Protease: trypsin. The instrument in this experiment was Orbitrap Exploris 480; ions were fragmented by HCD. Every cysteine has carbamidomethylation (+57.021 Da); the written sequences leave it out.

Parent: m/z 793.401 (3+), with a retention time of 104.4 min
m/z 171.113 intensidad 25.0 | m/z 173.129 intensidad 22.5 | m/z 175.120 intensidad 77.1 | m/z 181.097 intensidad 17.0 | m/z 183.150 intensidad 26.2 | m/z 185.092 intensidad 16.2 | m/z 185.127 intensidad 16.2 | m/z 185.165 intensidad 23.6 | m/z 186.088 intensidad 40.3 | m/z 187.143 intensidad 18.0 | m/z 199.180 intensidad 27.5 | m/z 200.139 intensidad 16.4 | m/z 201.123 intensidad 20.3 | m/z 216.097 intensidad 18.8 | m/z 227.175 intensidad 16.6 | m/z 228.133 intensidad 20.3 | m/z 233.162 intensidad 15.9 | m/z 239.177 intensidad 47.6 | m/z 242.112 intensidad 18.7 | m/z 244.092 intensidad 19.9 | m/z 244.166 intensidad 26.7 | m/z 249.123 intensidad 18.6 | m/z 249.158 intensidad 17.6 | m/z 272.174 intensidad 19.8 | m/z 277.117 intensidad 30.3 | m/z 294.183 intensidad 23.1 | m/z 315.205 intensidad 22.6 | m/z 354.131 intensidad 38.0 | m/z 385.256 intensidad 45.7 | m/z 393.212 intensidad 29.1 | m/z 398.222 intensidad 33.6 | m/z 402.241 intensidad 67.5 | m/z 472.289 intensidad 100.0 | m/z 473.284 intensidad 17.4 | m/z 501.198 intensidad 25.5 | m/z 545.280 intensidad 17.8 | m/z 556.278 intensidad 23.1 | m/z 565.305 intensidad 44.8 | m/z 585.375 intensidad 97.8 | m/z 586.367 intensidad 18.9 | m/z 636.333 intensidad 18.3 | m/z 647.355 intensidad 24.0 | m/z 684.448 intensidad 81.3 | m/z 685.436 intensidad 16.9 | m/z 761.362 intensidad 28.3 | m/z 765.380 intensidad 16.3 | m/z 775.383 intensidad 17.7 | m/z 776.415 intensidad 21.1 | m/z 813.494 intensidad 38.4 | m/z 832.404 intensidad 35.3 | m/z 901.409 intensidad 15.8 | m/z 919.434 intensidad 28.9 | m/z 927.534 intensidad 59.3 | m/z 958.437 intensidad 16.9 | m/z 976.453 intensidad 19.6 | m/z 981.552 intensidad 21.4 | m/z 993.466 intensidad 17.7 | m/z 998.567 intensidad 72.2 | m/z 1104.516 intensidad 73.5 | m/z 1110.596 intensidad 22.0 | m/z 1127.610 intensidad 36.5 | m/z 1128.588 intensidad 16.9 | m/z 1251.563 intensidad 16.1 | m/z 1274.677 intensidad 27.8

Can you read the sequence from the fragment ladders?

The neutral mass is 2377.181 Da for the 3+ precursor at m/z 793.401.

The y-ion series, read from the C-terminus, with a start of 19.018 (water plus a proton):
y1 175.120: +156.102 = R
y3 385.256: +210.136 = a gap that may be L/I + P (this step gives no order)
y4 472.289: +87.033 = S
y5 585.375: +113.086 = L/I
y6 684.448: +99.073 = V
y7 813.494: +129.046 = E
y8 927.534: +114.040 = N
y9 998.567: +71.033 = A
y10 1127.610: +129.043 = E
y11 1274.677: +147.067 = F
From the last y ion to the whole peptide (MH+): 1103.51 = unidentified residues

Reading the b ions from the N-terminus, with a proton (1.007) as the start:
b 398.222: +397.215 = unidentified residues
b 761.362: +363.140 = unidentified residues
b 832.404: +71.042 = A
b 919.434: +87.030 = S
b 976.453: +57.019 = G
b 1104.516: +128.063 = Q

These steps get as far as [gap 397.215][gap 363.140]ASGQFEANEVLS[gap 210.136]R, leaving the gaps open. L is written for L/I.

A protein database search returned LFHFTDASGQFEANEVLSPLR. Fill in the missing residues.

397.215 Da is LFH, whose residues add up to 397.211.
363.140 Da is FTD, whose residues add up to 363.143.
210.136 Da is PL, whose residues add up to 210.137.
Its calculated mass is 2377.170 Da, and the precursor gives 2377.181.

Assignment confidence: 0.99
Assigned peaks: {"175.120": "y1", "385.256": "y3", "472.289": "y4", "585.375": "y5", "684.448": "y6", "813.494": "y7", "927.534": "y8", "998.567": "y9", "1127.610": "y10", "1274.677": "y11", "398.222": "b3", "761.362": "b6", "832.404": "b7", "919.434": "b8", "976.453": "b9", "1104.516": "b10", "228.133": "y4-NH3++", "981.552": "y9-NH3", "1110.596": "y10-NH3", "765.380": "y14-NH3++", "958.437": "b9-H2O", "233.162": "a2", "173.129": "int(LS-CO)", "185.092": "int(SP)", "186.088": "int(GQ)", "201.123": "int(LS)", "216.097": "int(ASG)", "244.092": "int(NE)", "249.123": "int(FT)"}